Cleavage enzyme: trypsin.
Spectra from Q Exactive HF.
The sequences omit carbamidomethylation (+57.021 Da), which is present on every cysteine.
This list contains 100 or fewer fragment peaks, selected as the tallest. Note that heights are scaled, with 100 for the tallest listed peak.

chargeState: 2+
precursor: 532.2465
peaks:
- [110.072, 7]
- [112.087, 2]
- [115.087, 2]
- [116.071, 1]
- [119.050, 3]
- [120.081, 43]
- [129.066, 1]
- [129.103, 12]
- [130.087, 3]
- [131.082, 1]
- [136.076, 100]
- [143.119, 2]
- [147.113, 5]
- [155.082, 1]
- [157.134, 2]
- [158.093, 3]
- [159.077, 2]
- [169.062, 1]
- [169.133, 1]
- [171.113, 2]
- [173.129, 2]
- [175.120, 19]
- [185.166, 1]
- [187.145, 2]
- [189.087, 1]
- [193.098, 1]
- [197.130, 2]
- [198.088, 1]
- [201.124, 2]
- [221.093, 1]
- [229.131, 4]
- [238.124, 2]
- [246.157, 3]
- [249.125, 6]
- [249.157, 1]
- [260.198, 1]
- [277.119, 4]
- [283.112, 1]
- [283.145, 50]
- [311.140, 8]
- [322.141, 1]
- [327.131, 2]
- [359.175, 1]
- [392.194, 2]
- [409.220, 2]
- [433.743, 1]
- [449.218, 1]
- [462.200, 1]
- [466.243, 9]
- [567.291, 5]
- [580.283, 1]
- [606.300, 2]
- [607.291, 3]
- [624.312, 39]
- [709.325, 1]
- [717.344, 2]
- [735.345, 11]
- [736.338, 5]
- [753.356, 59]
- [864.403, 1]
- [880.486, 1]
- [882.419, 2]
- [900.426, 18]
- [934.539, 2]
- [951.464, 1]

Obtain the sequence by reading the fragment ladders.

Precursor record: m/z 532.2465 | charge 2+ | neutral mass 1062.478 Da.

Series: y; read from: C-terminus; start: water plus a proton (19.018):
y1 175.120: +156.102 = R
y2 246.157: +71.037 = A
y3 409.220: +163.063 = Y
y4 466.243: +57.023 = G
y5 567.291: +101.048 = T
y6 624.312: +57.021 = G
y7 753.356: +129.044 = E
y8 900.426: +147.070 = F
Mass difference, last y ion to MH+: 163.06 = Y

Assigned peptide YFEGTGYAR, theoretical mass 1062.477 Da.

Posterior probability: 99%
Peak annotations: {"y1+": 175.120, "y2+": 246.157, "y3+": 409.220, "y4+": 466.243, "y5+": 567.291, "y6+": 624.312, "y7+": 753.356, "y8+": 900.426, "b2+": 311.140, "y1-NH3+": 158.093, "y2-NH3+": 229.131, "y3-NH3+": 392.194, "y4-NH3+": 449.218, "y6-H2O+": 606.300, "y6-NH3+": 607.291, "y7-H2O+": 735.345, "y8-H2O+": 882.419, "a2+": 283.145, "internal GT-CO": 131.082, "internal GT": 159.077, "internal GY-CO": 193.098, "internal GY": 221.093, "internal FE-CO": 249.125, "internal FE": 277.119, "internal TGY": 322.141, "imm. R-NH3": 112.087, "imm. F": 120.081, "imm. Y": 136.076}